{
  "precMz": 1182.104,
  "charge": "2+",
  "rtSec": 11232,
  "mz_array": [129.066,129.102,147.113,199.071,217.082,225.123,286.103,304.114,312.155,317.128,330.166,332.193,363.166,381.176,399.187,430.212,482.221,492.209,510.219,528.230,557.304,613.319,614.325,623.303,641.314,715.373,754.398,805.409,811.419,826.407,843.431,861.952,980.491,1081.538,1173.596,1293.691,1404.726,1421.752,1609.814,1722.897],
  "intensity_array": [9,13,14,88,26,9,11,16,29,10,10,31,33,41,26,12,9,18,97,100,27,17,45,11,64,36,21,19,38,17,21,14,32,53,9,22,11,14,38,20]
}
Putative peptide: [Gln->pyro-Glu]-QLSSEILGMQLVTHQTGPQGQK
ID confidence: confident
Modifications: cyclisation to pyroglutamate on the N-terminus | Backbone bonds with an ion: 17 of 21 | Source protein: Succinate--CoA ligase [ADP-forming] subunit beta (sucC, Q7WKM5) | Position in protein: 71-92 | Species: Bordetella bronchiseptica | Order not shown by the fragments: Q1-L2, L11-V12, P18-Q19, G20-Q21
Fragment ions: y1-H2O = 129.102 | y1 = 147.113 | SE-H2O internal = 199.071 | SE internal = 217.082 | b2 = 225.123 | SSE-H2O internal = 286.103 | SSE internal = 304.114 | b3 = 312.155 | GMQ internal = 317.128 | SEI internal = 330.166 | y3 = 332.193 | b4-H2O = 381.176 | b4 = 399.187 | LGMQ internal = 430.212 | b5-H2O = 510.219 | b5 = 528.230 | y5 = 557.304 | a6 = 613.319 | y6 = 614.325 | b6-H2O = 623.303 | b6 = 641.314 | y7 = 715.373 | b7 = 754.398 | y15 2+ = 805.409 | b8 = 811.419 | y8-NH3 = 826.407 | y8 = 843.431 | y16 2+ = 861.952 | y9 = 980.491 | y10 = 1081.538 | prec-NH3 2+ = 1173.596 | y12 = 1293.691 | y13-NH3 = 1404.726 | y13 = 1421.752 | y15 = 1609.814 | y16 = 1722.897

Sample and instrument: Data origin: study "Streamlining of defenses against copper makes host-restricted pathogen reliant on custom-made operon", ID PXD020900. This one is from Bordetella bronchiseptica. Sample conditions: material: cells; medium: Stainer-Scholte medium. Digestion enzyme: trypsin. Instrument: Q Exactive.